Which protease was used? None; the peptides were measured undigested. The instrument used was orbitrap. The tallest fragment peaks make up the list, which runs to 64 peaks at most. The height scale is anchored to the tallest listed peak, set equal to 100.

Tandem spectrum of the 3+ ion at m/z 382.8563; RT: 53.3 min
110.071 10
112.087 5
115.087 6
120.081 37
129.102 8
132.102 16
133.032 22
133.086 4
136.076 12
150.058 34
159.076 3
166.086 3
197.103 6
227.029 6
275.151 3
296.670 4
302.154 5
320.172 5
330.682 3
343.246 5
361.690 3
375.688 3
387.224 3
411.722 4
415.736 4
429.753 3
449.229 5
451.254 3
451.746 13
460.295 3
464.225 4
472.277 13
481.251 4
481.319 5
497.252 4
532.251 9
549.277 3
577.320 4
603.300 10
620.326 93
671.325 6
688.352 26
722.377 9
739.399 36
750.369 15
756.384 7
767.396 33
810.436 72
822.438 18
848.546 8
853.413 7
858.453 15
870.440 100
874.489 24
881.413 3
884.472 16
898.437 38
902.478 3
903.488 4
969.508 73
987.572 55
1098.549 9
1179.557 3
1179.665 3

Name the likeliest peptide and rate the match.
GRSYRFMVM
How sure: almost certain, 99%

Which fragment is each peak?
mz,ion
112.087,imm(R-NH3)
120.081,imm(F)
136.076,imm(Y)
150.058,y1
197.103,b2-NH3
302.154,b5-NH3^2
375.688,b6-NH3^2
464.225,b4
603.300,b5-NH3
620.326,b5
739.399,a6
750.369,b6-NH3
767.396,b6
870.440,a7
881.413,b7-NH3
898.437,b7

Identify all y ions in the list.
y1.

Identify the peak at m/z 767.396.
Identity of m/z 767.396: b6 - the first 6 residues (GRSYRF), charge 1+.

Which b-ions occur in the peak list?
b4, b5, b6 and b7.